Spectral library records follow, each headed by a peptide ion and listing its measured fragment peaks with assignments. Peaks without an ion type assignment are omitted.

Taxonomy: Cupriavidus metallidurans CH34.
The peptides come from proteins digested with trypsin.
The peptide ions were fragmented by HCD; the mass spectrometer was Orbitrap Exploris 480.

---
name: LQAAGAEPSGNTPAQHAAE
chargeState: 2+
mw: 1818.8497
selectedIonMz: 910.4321
moz: [200.10, 209.10, 214.15, 225.12, 242.15, 258.11, 271.14, 313.19, 329.15, 355.16, 356.23, 384.22, 427.19, 434.22, 441.25, 457.20, 505.25, 512.28, 537.25, 555.26, 576.29, 590.28, 641.32, 706.32, 723.34, 824.39, 995.45, 1082.49, 1161.52, 1162.52, 1179.54, 1290.57, 1308.59, 1379.63, 1436.63, 1507.68, 1578.72]
rel: [27, 6, 5, 17, 84, 8, 26, 59, 9, 5, 5, 13, 19, 7, 7, 6, 11, 7, 5, 5, 9, 12, 6, 5, 51, 12, 9, 8, 13, 14, 100, 16, 12, 7, 21, 11, 14]
ann: ["internal-QA", "internal-HA", "a_2", "b_2-NH3", "b_2", "internal-GAE", "internal-QAA", "b_3", "internal-AGAE", "internal-GAEP", "a_4", "b_4", "y_4", "internal-PAQH", "b_5", "internal-PSGNT", "internal-PAQHA", "b_6", "y_5-H2O", "y_5", "internal-PAQHAA", "y_12²⁺", "b_7", "y_7-NH3", "y_7", "y_8", "y_10", "y_11", "y_12-H2O", "y_12-NH3", "y_12", "y_13-H2O", "y_13", "y_14", "y_15", "y_16", "y_17"]
Confidence: near certain

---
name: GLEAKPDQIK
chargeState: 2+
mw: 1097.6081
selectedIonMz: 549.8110
moz: [129.10, 130.09, 143.12, 147.11, 171.11, 173.09, 200.14, 201.09, 213.09, 214.15, 215.14, 242.15, 243.13, 244.09, 260.20, 300.16, 311.17, 329.18, 341.14, 364.72, 370.24, 371.19, 388.26, 400.23, 426.23, 454.23, 455.75, 464.76, 469.24, 499.29, 503.28, 521.30, 582.32, 600.33, 710.41, 728.43, 799.47, 822.40, 839.43, 910.50, 928.51, 952.51]
rel: [76, 21, 100, 30, 56, 2, 15, 3, 3, 2, 2, 3, 2, 2, 7, 22, 2, 2, 29, 3, 5, 4, 7, 2, 6, 13, 13, 5, 2, 2, 5, 3, 8, 77, 2, 20, 23, 2, 9, 7, 20, 3]
ann: ["y_1-H2O", "y_1-NH3", "a_2", "y_1", "b_2", "internal-EA-CO", "internal-AK", "internal-EA", "internal-PD", "internal-QI-CO", "internal-LE-CO", "internal-QI", "internal-LE", "internal-DQ", "y_2", "b_3", "internal-EAK-H2O", "internal-EAK", "internal-PDQ", "y_6²⁺", "y_3-H2O", "b_4", "y_3", "y_7²⁺", "internal-EAKP", "internal-PDQI", "y_8-H2O²⁺", "y_8²⁺", "internal-KPDQ", "b_5", "y_4", "y_9²⁺", "y_5-H2O", "y_5", "y_6-H2O", "y_6", "y_7", "b_8-NH3", "b_8", "y_8-H2O", "y_8", "b_9"]
Confidence: near certain

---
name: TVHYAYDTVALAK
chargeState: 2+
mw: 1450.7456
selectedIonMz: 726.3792
moz: [173.13, 218.15, 320.17, 331.23, 338.18, 402.27, 501.24, 572.28, 602.39, 626.33, 850.37, 880.47, 933.41, 951.52, 1114.58, 1121.52]
rel: [45, 54, 28, 22, 100, 28, 18, 14, 15, 31, 20, 15, 15, 40, 32, 16]
ann: ["a_2", "y_2", "b_3-H2O", "y_3", "b_3", "y_4", "b_4", "b_5", "y_6", "y_11²⁺", "b_7", "y_8", "b_8-H2O", "y_9", "y_10", "b_10"]
Confidence: near certain

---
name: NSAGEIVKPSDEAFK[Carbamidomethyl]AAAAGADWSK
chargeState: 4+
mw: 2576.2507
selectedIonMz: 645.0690
moz: [184.07, 185.06, 187.07, 202.08, 214.12, 228.17, 234.15, 243.13, 255.11, 256.09, 258.11, 273.12, 300.16, 315.13, 345.14, 371.19, 420.23, 429.16, 535.26, 566.79, 663.30, 734.35, 805.39, 832.39, 841.40, 876.42, 889.92, 947.46, 953.96, 1132.56]
rel: [20, 13, 35, 84, 24, 25, 48, 14, 13, 17, 36, 22, 51, 13, 14, 18, 68, 19, 19, 19, 42, 48, 60, 14, 20, 71, 84, 100, 29, 32]
ann: ["b_2-H2O", "b_2-NH3", "internal-GE", "b_2", "internal-AAA", "internal-VK", "y_2", "internal-EI", "b_3-H2O", "b_3-NH3", "internal-AGE", "b_3", "internal-GEI", "internal-AGAD", "internal-SAGE", "internal-AGEI", "y_3", "internal-PSDE", "y_4", "y_11²⁺", "y_6", "y_7", "y_8", "y_16-H2O²⁺", "y_16²⁺", "y_9", "y_17²⁺", "y_10", "y_18²⁺", "y_11"]
Confidence: very likely

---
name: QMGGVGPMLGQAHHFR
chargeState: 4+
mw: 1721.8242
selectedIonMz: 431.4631
moz: [175.12, 243.08, 298.66, 322.19, 334.17, 356.14, 418.20, 426.71, 459.24, 483.26, 512.23, 513.21, 530.24, 548.78, 596.31, 667.34, 852.42]
rel: [100, 21, 26, 35, 15, 27, 20, 67, 76, 53, 27, 29, 30, 31, 41, 58, 50]
ann: ["y_1", "b_2-NH3", "y_4²⁺", "y_2", "y_5²⁺", "b_4-H2O", "y_7-NH3²⁺", "y_7²⁺", "y_3", "y_8²⁺", "b_6-H2O", "b_6-NH3", "b_6", "y_9²⁺", "y_4", "y_5", "y_7"]
Confidence: near certain